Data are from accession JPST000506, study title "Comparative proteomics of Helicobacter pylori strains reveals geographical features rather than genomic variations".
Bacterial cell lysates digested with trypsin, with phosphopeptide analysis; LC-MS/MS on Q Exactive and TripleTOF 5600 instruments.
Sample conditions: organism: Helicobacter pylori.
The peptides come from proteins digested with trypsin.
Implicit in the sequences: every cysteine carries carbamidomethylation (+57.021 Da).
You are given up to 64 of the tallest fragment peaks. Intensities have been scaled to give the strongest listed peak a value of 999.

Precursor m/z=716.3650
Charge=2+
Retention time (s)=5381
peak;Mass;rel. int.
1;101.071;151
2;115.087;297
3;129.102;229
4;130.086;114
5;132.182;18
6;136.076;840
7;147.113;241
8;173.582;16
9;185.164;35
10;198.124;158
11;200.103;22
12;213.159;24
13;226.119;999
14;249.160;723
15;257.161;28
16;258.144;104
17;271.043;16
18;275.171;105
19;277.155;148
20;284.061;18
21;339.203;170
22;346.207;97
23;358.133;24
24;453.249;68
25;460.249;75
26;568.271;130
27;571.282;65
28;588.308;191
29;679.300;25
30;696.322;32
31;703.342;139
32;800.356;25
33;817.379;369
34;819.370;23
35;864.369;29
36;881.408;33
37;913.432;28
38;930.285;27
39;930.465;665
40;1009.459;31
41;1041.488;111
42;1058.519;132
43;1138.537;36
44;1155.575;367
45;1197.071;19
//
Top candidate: YLPQLNDQNAQK (confident, 99%)
Modified residues: none | Monoisotopic mass: 1430.7154 Da | Mass error: +0.0 ppm | Backbone bonds with an ion: 10 of 11 | From protein: Bifunctional protein GlmU (glmU, A0A7K1P3M2) | Position in protein: 181-192 | Species: Helicobacter pylori | Measured neutral mass: 1430.715 Da | Stretches of unproven order: Y1-L2
Fragment annotation: PQ internal = 226.119; imm Y = 136.076; a_2 = 249.160; y_8 = 930.465; y_7 = 817.379; y_10 = 1155.575; y_1 = 147.113; y_1-H2O = 129.102; y_5 = 588.308; LPQ internal = 339.203; PQ-CO internal = 198.124; imm Q = 101.071; b_2 = 277.155; y_6 = 703.342; y_9 = 1058.519; PQLND internal = 568.271; y_1-NH3 = 130.086; y_9-NH3 = 1041.488; y_2 = 275.171; y_2-NH3 = 258.144; y_3 = 346.207; y_4 = 460.249; y_5-NH3 = 571.282; y_10-NH3 = 1138.537; y_8-NH3 = 913.432; y_2-H2O = 257.161; y_7-NH3 = 800.356; NDQ internal = 358.133; AQ internal = 200.103